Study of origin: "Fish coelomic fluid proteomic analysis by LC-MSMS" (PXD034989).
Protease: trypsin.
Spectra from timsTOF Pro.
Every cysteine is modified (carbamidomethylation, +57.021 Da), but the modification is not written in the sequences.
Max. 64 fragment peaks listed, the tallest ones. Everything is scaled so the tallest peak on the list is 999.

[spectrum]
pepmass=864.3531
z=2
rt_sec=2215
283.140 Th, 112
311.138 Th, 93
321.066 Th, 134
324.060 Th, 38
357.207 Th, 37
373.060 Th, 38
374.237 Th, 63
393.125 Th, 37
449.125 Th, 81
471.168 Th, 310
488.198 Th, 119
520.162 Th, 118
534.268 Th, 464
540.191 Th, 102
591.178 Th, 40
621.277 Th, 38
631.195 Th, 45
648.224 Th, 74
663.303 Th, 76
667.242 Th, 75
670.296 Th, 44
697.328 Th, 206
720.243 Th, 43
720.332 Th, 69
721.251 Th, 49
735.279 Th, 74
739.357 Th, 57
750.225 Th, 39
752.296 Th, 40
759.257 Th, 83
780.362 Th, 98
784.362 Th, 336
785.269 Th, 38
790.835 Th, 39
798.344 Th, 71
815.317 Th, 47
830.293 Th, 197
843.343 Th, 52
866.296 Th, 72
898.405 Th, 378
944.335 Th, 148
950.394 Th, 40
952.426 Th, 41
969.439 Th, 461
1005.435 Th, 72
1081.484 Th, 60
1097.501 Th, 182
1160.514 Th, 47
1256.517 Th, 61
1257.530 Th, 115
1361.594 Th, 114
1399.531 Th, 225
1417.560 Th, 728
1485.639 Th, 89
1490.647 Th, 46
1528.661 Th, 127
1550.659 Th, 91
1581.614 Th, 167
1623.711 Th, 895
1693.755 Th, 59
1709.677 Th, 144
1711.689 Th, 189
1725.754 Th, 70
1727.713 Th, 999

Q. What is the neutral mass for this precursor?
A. 1726.692 Da. Working: subtract the proton mass 1.00728 from the m/z, then multiply by 2.

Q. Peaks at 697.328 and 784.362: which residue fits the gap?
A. The gap equals 87.034 and corresponds to serine (S), which has a residue mass of 87.032.

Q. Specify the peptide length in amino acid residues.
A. 13 residues.

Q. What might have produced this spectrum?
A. FYCCQANSYCNLK [99%]

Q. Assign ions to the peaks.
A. 374.237 y(3) +NLK; 534.268 y(4) +C; 697.328 y(5) +Y; 784.362 y(6) +S; 898.405 y(7) +N; 969.439 y(8) +A; 1097.501 y(9) +Q; 1257.530 y(10) +C; 1417.560 y(11) +C; 311.138 b(2) +FY; 471.168 b(3) +C; 631.195 b(4) +C; 759.257 b(5) +Q; 830.293 b(6) +A; 944.335 b(7) +N; 283.140 a(2); 321.066 int CC; 449.125 int CCQ; 520.162 int CCQA

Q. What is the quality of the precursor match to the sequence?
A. The m/z should be 864.3524 in theory, so the error is +0.8 ppm.

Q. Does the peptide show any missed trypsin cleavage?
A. There are none.

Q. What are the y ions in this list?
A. y3, y4, y5, y6, y7, y8, y9, y10 and y11.